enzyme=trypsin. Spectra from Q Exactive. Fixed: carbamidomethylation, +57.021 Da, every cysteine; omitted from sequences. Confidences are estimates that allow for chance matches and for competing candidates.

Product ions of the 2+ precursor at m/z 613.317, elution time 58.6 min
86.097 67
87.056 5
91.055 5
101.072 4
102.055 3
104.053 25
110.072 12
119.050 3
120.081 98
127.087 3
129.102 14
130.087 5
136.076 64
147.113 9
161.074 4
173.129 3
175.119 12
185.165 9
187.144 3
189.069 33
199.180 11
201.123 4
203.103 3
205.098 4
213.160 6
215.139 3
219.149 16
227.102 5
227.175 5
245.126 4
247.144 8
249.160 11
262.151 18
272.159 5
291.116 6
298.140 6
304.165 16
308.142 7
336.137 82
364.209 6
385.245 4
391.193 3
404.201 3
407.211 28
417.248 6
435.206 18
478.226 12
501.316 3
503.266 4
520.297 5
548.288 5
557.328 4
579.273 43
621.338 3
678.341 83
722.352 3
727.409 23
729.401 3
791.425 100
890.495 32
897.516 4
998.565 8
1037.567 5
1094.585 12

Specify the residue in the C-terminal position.
Arginine, symbol R.

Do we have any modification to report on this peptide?
No, nothing to report.

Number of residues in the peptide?
Length: 11 residues.

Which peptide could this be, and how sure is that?
MGFVIVTSESR
Est. probability: 0.99
Alternatives: none close

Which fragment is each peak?
* 791.425 = y7
* 120.081 = imm. F
* 678.341 = y6
* 336.137 = b3
* 86.097 = imm. L/I
* 579.273 = y5
* 189.069 = b2
* 890.495 = y8
* 407.211 = a4
* 104.053 = imm. M
* 435.206 = b4
* 262.151 = y2
* 219.149 = int FV-CO
* 304.165 = int GFV
* 1094.585 = y10
* 478.226 = y4
* 175.119 = y1
* 185.165 = int VI-CO
* 247.144 = int FV
* 308.142 = a3
* 417.248 = int GFVI
* 213.160 = int VI
* 548.288 = b5
* 520.297 = a5
* 1037.567 = y9
* 161.074 = a2
* 205.098 = int GF
* 245.126 = y2-NH3
* 201.123 = int VT
* 173.129 = int VT-CO
* 391.193 = y3
* 102.055 = imm. E
Looks chimeric with: ILTGLPEGAVVR/2 at m/z 612.87, with b2 227.175, b4 385.245, y5 501.316, y7 727.409, y9 897.516, y10 998.565